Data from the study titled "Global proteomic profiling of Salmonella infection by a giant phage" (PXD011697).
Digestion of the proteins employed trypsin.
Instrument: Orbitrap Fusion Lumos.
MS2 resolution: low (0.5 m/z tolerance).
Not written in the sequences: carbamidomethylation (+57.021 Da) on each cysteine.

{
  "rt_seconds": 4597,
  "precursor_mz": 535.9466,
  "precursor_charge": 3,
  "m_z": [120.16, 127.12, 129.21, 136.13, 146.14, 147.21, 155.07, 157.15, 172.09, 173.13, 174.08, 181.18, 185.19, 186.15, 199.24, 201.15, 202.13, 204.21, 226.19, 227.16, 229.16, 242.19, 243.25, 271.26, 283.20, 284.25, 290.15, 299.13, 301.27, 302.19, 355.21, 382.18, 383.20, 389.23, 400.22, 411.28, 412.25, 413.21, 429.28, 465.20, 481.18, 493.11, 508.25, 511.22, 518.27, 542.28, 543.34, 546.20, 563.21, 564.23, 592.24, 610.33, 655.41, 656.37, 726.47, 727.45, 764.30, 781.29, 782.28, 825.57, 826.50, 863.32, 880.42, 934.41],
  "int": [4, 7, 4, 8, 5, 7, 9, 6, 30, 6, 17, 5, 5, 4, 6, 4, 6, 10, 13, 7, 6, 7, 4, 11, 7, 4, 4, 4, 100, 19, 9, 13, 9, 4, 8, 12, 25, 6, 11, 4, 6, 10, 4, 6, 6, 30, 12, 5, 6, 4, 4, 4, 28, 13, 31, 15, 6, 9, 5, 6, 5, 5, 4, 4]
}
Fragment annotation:
ion	m/z
y1	147.21
y2	204.21
y3	301.27
y4	429.28
y5	542.28
y6	655.41
y7	726.47
y8	825.57
b2	172.09
b3	271.26
b4	400.22
b5	563.21
b6	781.29
b7	880.42
y3-18	283.20
y4-18	411.28
y4-17	412.25
b2-17	155.07
b4-18	382.18
b5-17	546.20
b6-17	764.30
b8-17	934.41
Y immonium	136.13
y5 isotope	543.34
y6 isotope	656.37
y7 isotope	727.45
b6 isotope	782.28
Top candidate: GNVEYW(+31.99)VALIQPGK (90%)
PTMs: dioxidation on W6 | Chemical formula: C74H112N18O22 | Precursor mass error: -1.2 ppm | Matched intensity: 65% | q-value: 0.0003 | Precursor neutral mass: 1604.818 Da | Order not shown by the fragments: G1-N2